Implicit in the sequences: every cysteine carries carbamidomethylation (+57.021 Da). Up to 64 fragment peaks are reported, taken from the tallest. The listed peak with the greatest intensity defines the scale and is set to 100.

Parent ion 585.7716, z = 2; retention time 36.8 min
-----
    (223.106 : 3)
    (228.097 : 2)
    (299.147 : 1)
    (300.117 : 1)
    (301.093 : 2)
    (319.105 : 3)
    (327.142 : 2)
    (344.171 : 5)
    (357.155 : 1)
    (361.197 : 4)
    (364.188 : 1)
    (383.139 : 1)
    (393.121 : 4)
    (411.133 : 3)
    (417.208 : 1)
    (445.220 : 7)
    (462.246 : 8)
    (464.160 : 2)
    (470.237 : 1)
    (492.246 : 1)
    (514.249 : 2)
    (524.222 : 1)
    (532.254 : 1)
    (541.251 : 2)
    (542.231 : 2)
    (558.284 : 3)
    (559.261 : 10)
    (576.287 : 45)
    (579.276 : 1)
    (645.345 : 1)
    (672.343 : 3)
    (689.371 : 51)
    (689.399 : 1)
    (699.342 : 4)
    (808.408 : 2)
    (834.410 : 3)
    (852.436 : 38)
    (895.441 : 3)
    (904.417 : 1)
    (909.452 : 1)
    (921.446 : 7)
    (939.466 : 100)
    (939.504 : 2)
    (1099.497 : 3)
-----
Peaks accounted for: 361.20 is y2 +WR, 462.25 is y3 +T, 576.29 is y4 +N, 689.37 is y5 +I, 852.44 is y6 +Y, 939.47 is y7 +S, 470.24 is y7^2, 1099.50 is y8 +C, 319.11 is b3 +ACS, 344.17 is y2-17, 445.22 is y3-17, 559.26 is y4-17, 672.34 is y5-17, 541.25 is y8-18^2, 301.09 is b3-18, 464.16 is b4-18, 364.19 is SYI internal, 393.12 is CSY-18 internal, 411.13 is CSY internal, 492.25 is YINT internal
ID: ACSYINTWR (confident, 99%)
Formula: C51H75N15O15S | Calculated mass: 1169.5288 Da | Precursor mass error: -0.1 ppm | Bonds covered: 7 of 8

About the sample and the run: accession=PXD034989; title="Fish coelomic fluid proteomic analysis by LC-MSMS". enzyme=trypsin. The data come from timsTOF Pro.